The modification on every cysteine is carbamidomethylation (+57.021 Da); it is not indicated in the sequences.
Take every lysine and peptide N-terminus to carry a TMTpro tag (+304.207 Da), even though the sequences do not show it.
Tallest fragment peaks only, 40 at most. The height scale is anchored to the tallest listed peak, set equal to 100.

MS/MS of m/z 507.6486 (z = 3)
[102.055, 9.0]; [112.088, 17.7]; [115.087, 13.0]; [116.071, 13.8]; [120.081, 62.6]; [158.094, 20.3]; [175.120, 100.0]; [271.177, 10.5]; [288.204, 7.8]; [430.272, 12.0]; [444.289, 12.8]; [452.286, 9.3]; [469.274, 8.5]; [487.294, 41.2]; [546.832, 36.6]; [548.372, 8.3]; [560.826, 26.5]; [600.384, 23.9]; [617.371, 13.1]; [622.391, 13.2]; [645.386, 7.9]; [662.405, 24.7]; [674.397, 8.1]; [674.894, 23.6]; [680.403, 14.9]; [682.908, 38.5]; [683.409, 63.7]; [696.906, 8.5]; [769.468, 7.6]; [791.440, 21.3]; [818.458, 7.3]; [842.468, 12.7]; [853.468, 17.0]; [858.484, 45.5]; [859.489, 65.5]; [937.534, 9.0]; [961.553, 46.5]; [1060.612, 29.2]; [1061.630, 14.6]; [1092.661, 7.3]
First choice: RVGLENFLLR, confident
PTMs: only the fixed ones
Molecular formula: C63[13C]7H118N18[15N]2O17
Matched intensity: 50%
Bond coverage: 8 of 9
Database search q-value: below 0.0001
Neutral mass: 1519.924 Da
Stretches of unproven order: G3-L4
Assignments:
ion	m/z
immonium E	102.055
immonium R-NH3	112.088
immonium F	120.081
y1-NH3	158.094
y1	175.120
y2-NH3	271.177
y2	288.204
b5(2+)	430.272
b6(2+)	487.294
b7(2+)	560.826
b3-NH3	600.384
b8(2+)	617.371
y5	662.405
y6	791.440
y8	961.553
y9	1060.612

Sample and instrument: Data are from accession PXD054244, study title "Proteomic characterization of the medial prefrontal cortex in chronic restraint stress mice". Material from Mus musculus was analysed. Medial prefrontal cortex lysed in SDS buffer with protease inhibitors, reduced with DTT, alkylated with iodoacetamide, acetone precipitated, digested, TMT labelled; LC-MS/MS on Orbitrap Fusion Lumos. Recorded for this sample: material: medial prefrontal cortex. Digestion: trypsin. Source instrument: Orbitrap Fusion Lumos.